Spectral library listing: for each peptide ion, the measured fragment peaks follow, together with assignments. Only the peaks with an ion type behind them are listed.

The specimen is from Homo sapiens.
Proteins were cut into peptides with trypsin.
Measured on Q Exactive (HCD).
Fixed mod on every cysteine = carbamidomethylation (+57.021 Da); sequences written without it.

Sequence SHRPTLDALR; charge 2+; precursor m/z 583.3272
86.097 836 immonium L/I
110.072 299 immonium H
112.088 218 immonium R-NH3
157.109 130 y1-H2O+
157.134 78 int AL-CO
158.093 226 y1-NH3+
159.077 64 int DA-CO
171.113 86 int PT-CO
175.119 999 y1+
181.098 44 int PT-H2O
185.129 105 int AL
187.072 74 int DA
197.104 142 a2+
199.108 86 int PT
207.088 37 b2-H2O+
225.099 566 b2+
271.178 78 y2-NH3+
359.241 677 y3+
364.172 124 b3-NH3+
381.200 242 b3+
404.210 185 b7++
427.220 39 int PTLD
439.729 74 b8++
471.284 83 y8++
531.296 43 y9-NH3++
539.814 30 y9++
574.319 37 parent-H2O++
574.814 131 parent-NH3++
767.436 45 y7-H2O+
785.453 593 y7+
807.411 440 b7+
878.449 124 b8+
924.528 94 y8-NH3+
963.541 84 a9+
991.529 51 b9+
Estimated confidence: 0.99

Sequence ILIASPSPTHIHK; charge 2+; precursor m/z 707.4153
101.108 30 immonium K
110.072 328 immonium H
129.103 811 y1-H2O+
130.087 138 y1-NH3+
147.113 207 y1+
157.097 87 int SP-CO
157.134 48 int IA-CO
159.077 42 int AS
185.092 86 int SP
185.128 185 int IA
199.181 734 a2+
223.157 28 int HI-CO
227.176 999 b2+
251.150 43 int HI
254.150 124 int IAS-H2O
266.162 71 y2-H2O+
272.161 119 int IAS
284.171 126 y2+
298.213 65 int LIA
336.168 30 int PTH
340.260 132 b3+
366.710 31 y6++
385.245 31 int LIAS
449.251 43 int PTHI
449.742 27 y8-H2O++
458.753 35 y8++
493.263 28 y9-H2O++
502.264 86 y9++
520.251 113 int PSPTH
534.313 42 y4+
633.334 127 int PSPTHI
732.417 165 y6+
819.453 36 y7+
898.493 44 y8-H2O+
916.501 372 y8+
1003.531 182 y9+
1056.563 31 y10-H2O+
1074.570 178 y10+
1187.639 87 y11+
Estimated confidence: 0.99

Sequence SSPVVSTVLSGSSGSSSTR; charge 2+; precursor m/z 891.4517
147.077 28 a2+
157.061 22 b2-H2O+
158.093 21 y1-NH3+
169.134 449 int PV-CO
175.119 149 y1+
197.129 509 int PV
201.124 27 int TV
254.113 258 b3-H2O+
272.125 139 b3+
284.161 50 int SPV
296.198 262 int PVV
343.198 165 a4+
353.183 49 b4-H2O+
371.193 366 b4+
383.228 126 int SPVV
452.252 115 b5-H2O+
470.264 172 b5+
681.316 97 y7+
768.345 115 y8+
825.367 447 y9+
912.402 770 y10+
1007.484 58 y11-H2O+
1025.489 999 y11+
1124.553 298 y12+
1225.607 304 y13+
1312.640 851 y14+
1411.702 354 y15+
Estimated confidence: 0.99

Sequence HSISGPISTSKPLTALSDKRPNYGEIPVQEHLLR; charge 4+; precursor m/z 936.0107
312.192 42 int PLT
320.172 31 b3-H2O+
338.183 88 b3+
355.199 43 int ISGP
383.232 47 int PLTA
407.205 45 b4-H2O+
425.216 73 b4+
464.229 48 b5-H2O+
482.237 141 b5+
496.291 60 y8++
538.348 116 y4+
614.351 35 int PISTSK
664.382 60 a7+
674.372 57 b7-H2O+
692.375 151 b7+
761.400 81 b8-H2O+
779.410 68 b8+
795.458 59 y6+
862.446 93 b9-H2O+
880.458 64 b9+
894.514 49 y7+
910.991 29 y15++
931.748 69 parent-NH3++++
949.474 114 b10-H2O+
966.527 69 y16-NH3++
967.490 102 b10+
974.538 30 y8-NH3+
975.042 816 y16++
991.576 263 y8+
1032.542 30 y17++
1076.071 140 y18++
1095.578 75 b11+
1104.668 65 y9+
1106.273 29 y30+++
1132.612 142 y19++
1135.294 83 y31+++
1168.138 148 y20++
1172.979 40 y32+++
1201.990 28 y33+++
1202.319 92 y33+++ M+1
1210.130 35 y21-NH3++
1218.662 259 y21++
1275.207 92 y22++
1290.700 35 y11+
1314.728 55 y23-H2O++
1315.222 156 y23-NH3++
1323.731 999 y23++
1387.770 47 y24++
1431.293 65 y25++
1481.820 45 y26++
1525.337 52 y27++
1664.880 123 y14+
Estimated confidence: 0.99